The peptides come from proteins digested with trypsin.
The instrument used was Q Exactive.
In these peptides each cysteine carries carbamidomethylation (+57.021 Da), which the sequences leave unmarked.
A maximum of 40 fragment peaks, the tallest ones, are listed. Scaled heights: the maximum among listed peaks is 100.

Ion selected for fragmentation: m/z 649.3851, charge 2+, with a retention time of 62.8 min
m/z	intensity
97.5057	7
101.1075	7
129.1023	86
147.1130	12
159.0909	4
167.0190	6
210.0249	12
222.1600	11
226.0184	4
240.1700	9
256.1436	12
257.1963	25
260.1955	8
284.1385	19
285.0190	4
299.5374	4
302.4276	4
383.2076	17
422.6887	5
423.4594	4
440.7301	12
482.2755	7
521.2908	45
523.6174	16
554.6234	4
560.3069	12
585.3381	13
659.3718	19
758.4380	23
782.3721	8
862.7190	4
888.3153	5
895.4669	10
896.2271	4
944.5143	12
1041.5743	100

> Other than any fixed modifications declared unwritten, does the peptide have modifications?
No modifications to list.

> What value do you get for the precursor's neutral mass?
Neutral mass = 2 × (m/z − 1.00728) = 1296.756 Da.

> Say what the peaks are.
{"101.1075": "a_1+", "129.1023": "y_1-H2O+", "147.1130": "y_1+", "159.0909": "imm. W", "240.1700": "b_2-NH3+", "256.1436": "internal PW-CO", "257.1963": "b_2+", "260.1955": "y_2+", "284.1385": "internal PW", "383.2076": "internal PWV", "482.2755": "internal PWVV", "521.2908": "y_9++", "560.3069": "y_5+", "585.3381": "y_10++", "659.3718": "y_6+", "758.4380": "y_7+", "944.5143": "y_8+", "1041.5743": "y_9+"}

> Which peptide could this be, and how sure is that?
KKPWVVGNEIK - near certain, 99%

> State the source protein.
Dihydrolipoamide acetyltransferase component of pyruvate dehydrogenase complex (LtaPh_2825000, A0A640KLE9, Leishmania tarentolae), residues 336 to 346 (not unique: other genes encoding it, 4).

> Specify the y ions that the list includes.
y1, y2, y5, y6, y7, y8, y9 and y10.